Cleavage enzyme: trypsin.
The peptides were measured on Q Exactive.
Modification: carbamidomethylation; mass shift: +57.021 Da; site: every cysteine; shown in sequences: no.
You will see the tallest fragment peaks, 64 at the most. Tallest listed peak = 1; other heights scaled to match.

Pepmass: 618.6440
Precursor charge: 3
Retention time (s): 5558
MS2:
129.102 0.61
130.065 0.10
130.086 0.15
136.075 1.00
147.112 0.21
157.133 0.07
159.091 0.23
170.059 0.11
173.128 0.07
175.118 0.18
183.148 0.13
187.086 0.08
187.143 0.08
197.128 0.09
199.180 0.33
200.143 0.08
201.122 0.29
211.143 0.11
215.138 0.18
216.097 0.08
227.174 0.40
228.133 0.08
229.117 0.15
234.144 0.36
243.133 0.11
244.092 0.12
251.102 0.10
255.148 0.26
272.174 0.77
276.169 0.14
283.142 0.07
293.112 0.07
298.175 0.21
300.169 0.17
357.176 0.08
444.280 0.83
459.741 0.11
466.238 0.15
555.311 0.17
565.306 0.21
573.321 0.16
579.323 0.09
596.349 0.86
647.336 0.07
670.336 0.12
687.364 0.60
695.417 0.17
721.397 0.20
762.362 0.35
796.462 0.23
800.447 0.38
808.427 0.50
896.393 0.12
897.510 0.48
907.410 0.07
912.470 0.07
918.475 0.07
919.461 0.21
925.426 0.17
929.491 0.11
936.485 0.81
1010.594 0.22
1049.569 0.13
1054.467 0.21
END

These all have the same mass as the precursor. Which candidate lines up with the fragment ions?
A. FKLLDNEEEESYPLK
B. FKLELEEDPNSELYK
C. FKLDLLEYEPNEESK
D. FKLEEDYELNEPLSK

Final answer: D, FKLEEDYELNEPLSK. Per candidate, the matched b and y ions number 2 for A, 2 for B, 3 for C and 12 for D.

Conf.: 99%
Assignments: 129.102 = y1-H2O+; 130.086 = y1-NH3+; 136.075 = imm(Y); 147.112 = y1+; 234.144 = y2+; 276.169 = b2+; 298.175 = PLS internal; 357.176 = ELN internal; 444.280 = y4+; 555.311 = y5-H2O+; 573.321 = y5+; 647.336 = b5+; 670.336 = y6-NH3+; 687.364 = y6+; 762.362 = b6+; 800.447 = y7+; 907.410 = b7-H2O+; 912.470 = y8-NH3+; 925.426 = b7+; 929.491 = y8+; 1054.467 = b8+